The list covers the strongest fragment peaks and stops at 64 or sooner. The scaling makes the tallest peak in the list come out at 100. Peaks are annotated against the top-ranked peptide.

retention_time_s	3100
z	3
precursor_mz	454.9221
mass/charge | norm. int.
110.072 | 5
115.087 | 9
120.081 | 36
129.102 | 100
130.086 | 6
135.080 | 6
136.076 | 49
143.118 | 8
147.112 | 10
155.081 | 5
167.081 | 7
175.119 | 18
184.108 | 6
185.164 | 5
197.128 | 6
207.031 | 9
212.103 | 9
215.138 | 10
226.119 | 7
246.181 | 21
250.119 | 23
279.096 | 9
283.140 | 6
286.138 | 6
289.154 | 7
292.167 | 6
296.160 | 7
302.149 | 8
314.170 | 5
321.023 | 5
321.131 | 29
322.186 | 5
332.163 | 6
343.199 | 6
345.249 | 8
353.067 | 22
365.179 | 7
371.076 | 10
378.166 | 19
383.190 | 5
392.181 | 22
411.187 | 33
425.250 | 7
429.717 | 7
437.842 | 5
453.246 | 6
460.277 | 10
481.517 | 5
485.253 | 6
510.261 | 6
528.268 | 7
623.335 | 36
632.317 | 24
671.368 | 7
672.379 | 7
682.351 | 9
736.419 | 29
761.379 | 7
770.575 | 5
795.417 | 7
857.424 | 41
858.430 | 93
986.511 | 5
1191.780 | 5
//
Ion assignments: 147.112 y1+ +K; 246.181 y2+ +V; 345.249 y3+ +V; 460.277 y4+ +D; 623.335 y5+ +Y; 736.419 y6+ +L; 314.170 b3+ +ELA; 528.268 b5+ +DV; 129.102 y1-H2O+; 130.086 y1-NH3+; 296.160 b3-H2O+; 411.187 b4-H2O+; 510.261 b5-H2O+; 215.138 a2+; 286.138 internal ADV; 378.166 internal YDV; 392.181 internal LYD; 136.076 imm. Y
Leading candidate: ELADVVLYDVVK, probability 0.99
Modifications: none
Formula: C63H103N13O20
Precursor error: +0.2 ppm
Share of listed intensity explained: 42%
Bond coverage: 8 of 11
Protein's organism: Toxoplasma gondii

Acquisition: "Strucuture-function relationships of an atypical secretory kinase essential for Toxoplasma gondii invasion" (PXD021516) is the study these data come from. This sample is of Toxoplasma gondii GT1 origin. Proteins were proteolysed with trypsin. Acquired on Q Exactive Plus.